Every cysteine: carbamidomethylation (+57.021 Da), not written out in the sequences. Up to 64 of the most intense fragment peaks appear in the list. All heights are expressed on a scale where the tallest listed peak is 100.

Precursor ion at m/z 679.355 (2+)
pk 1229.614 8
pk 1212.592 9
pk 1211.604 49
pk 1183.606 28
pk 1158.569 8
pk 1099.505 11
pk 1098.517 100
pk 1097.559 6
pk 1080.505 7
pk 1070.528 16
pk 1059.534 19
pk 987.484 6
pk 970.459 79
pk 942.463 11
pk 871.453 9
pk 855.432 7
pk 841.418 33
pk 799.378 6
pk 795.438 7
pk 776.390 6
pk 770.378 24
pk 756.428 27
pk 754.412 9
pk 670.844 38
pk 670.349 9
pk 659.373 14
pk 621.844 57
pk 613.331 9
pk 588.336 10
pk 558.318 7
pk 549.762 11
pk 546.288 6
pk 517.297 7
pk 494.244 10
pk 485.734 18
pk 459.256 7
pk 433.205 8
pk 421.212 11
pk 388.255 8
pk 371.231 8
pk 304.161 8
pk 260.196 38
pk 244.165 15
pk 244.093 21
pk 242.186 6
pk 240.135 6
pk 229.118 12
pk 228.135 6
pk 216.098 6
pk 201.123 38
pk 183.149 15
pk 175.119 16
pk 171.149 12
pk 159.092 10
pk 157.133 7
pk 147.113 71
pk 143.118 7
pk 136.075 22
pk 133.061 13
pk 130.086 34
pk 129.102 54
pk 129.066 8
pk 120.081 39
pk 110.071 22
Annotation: y1 +K = 147.11, y2 +L = 260.20, y3 +Q = 388.26, y4 +E = 517.30, y5 +A = 588.34, y10++ = 621.84, b2 +DQ = 244.09, b6 = 770.38, b7 +A = 841.42, b7++ = 421.21, b8 +E = 970.46, b8++ = 485.73, b9 +Q = 1098.52, b9++ = 549.76, b10 +L = 1211.60, y1-H2O = 129.10, y1-NH3 = 130.09, y2-H2O = 242.19, y3-NH3 = 371.23, y10-NH3++ = 613.33, b9-H2O = 1080.51, a2 = 216.10, a8 = 942.46, a9 = 1070.53, a10 = 1183.61, precursor-H2O++ = 670.35, precursor-NH3++ = 670.84
Assignment: DQLRQEAEQLK
Estimated probability: 0.99
Other candidates: -
PTMs: none
Calculated monoisotopic mass: 1356.6997 Da
Share of listed intensity explained: 63%
Backbone bonds with an ion: 7 of 10
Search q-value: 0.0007
Order not fixed by the main ion series: L3-E6

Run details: Organisms in this study: Homo sapiens and Mus musculus. The sample: strain: C57BL/6; material: cerebellum; genotype: Sacs knockout; extract: whole tissue lysate (8 M urea); method: Orbitrap Exploris 480. The protease here was trypsin. The technique used to fragment the peptides was HCD.